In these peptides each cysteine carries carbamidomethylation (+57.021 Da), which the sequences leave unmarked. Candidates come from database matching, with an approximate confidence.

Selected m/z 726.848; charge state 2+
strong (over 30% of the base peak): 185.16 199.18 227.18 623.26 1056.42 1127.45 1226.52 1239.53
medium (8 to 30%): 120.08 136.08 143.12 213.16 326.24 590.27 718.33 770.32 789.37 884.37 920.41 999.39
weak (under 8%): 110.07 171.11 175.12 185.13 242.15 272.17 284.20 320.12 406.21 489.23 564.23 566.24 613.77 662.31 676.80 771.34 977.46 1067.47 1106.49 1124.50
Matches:
* ILVAGDNFGCGSSR, probability 0.99
Mods: only the fixed ones
Theoretical neutral mass: 1451.6827 Da
Intensity explained: 71%
Bonds covered: 10 of 13
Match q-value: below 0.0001
Residues the ladder does not order: G11-S13
Ion assignments:
ion	m/z
imm(F)	120.08
internal-VA-CO	143.12
internal-VA	171.11
y(1)+	175.12
a(2)+	199.18
b(2)+	227.18
internal-LVA	284.20
b(3)+	326.24
y(4)+	406.21
y(11)++	564.23
y(5)+	566.24
y(12)++	613.77
y(6)+	623.26
y(7)+	770.32
y(8)+	884.37
y(9)+	999.39
y(10)+	1056.42
y(11)+	1127.45
y(12)+	1226.52
Looks chimeric with: VIDGFMAQTGCPR, charge 2, m/z 726.34; its peaks: b(2)+ 213.16, y(2)+ 272.17, y(4)+ 489.23, y(5)+ 590.27, y(6)+ 718.33, y(7)+ 789.37, y(8)+ 920.41, y(10)+ 1124.50, y(11)+ 1239.53

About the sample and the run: The sample was obtained from Methylocystis hydrogenophila. Recorded for this sample: strain: SC2; material: cells. The digestion used trypsin. Instrument of acquisition: Q Exactive.